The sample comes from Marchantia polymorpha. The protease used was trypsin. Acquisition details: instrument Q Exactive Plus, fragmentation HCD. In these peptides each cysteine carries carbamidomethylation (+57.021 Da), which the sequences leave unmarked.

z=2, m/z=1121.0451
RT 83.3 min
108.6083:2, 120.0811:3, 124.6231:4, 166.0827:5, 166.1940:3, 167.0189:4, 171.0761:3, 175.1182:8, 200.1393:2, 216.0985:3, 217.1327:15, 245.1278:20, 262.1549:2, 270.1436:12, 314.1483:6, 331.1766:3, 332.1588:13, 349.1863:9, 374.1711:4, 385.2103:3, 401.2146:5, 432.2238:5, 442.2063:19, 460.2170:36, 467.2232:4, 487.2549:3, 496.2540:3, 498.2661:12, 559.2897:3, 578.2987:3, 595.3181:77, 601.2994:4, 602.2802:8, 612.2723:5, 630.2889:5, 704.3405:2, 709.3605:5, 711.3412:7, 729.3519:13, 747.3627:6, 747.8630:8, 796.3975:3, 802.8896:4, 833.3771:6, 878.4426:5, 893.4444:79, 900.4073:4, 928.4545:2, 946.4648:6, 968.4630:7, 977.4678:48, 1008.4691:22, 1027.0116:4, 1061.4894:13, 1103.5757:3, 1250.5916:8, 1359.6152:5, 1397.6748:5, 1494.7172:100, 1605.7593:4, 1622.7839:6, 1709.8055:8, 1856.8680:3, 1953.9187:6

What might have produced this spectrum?
STVPFSQPFEIDPSNPPPER 0.99

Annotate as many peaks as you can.
1494.7172 y13, 893.4444 y8, 595.3181 y5, 977.4678 y17++, 460.2170 internal PFSQ, 1008.4691 y9, 245.1278 internal PF, 217.1327 internal PF-CO, 332.1588 internal PFS, 729.3519 b7-H2O, 498.2661 y4, 270.1436 b3-H2O, 747.8630 y13++, 1709.8055 y15, 602.2802 internal PFEID, 1250.5916 y11, 175.1182 y1, 968.4630 y17-H2O++, 747.3627 b7, 1622.7839 y14, 314.1483 internal PFS-H2O, 1953.9187 y17, 1397.6748 y12, 709.3605 y6, 401.2146 y3, 1027.0116 y18++, 374.1711 internal PFE, 1605.7593 y14-NH3, 601.2994 b6-H2O, 802.8896 y14-H2O++, 120.0811 immonium F, 385.2103 b4, 578.2987 y5-NH3, 216.0985 internal SQ, 796.3975 y7, 1856.8680 y16, 487.2549 internal PFEI, 171.0761 b2-H2O, 704.3405 internal PFSQPF

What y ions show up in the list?
y1, y3, y4, y5, y6, y7, y8, y9, y11, y12, y13, y14, y15, y16, y17 and y18.

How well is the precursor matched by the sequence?
The error is +0.3 ppm, given a calculated m/z of 1121.0448.

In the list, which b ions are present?
b4 and b7.

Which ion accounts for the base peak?
At m/z 1494.7172 the ion is y13, which denotes the last 13 residues (PFEIDPSNPPPER), charge 1+.